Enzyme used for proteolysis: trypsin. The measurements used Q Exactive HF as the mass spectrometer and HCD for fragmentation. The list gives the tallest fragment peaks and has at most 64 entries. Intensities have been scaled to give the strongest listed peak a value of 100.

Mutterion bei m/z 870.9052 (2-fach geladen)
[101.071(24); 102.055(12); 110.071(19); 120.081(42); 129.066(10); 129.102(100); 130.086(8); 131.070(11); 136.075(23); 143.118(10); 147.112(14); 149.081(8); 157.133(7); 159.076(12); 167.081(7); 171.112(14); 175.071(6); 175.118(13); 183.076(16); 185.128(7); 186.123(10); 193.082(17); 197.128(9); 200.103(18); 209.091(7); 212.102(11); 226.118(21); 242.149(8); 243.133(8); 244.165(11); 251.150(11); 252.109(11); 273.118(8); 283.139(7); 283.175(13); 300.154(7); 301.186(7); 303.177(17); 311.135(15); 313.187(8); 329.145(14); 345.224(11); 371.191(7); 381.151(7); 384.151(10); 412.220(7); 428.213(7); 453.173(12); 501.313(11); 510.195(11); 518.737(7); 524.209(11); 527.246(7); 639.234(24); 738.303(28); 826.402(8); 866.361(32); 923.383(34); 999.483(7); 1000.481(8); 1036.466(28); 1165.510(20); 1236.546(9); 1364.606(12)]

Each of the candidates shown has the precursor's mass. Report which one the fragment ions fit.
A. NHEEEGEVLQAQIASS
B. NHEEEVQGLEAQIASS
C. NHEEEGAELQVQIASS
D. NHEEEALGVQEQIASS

NHEEEVQGLEAQIASS, option B.

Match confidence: very high, 99%
Fragment ions: 923.383 -> b8, 866.361 -> b7, 738.303 -> b6, 1036.466 -> b9, 639.234 -> b5, 101.071 -> Imm-Q, 1165.510 -> b10, 110.071 -> Imm-H, 193.082 -> y2, 311.135 -> EAQ-H2O internal, 329.145 -> EAQ internal, 1364.606 -> b12, 102.055 -> Imm-E, 510.195 -> b4, 252.109 -> b2, 1236.546 -> b11, 313.187 -> AQI internal, 371.191 -> GLEA internal, 428.213 -> QGLE internal, 300.154 -> GLE internal, 518.737 -> b9^2, 381.151 -> b3, 175.071 -> y2-H2O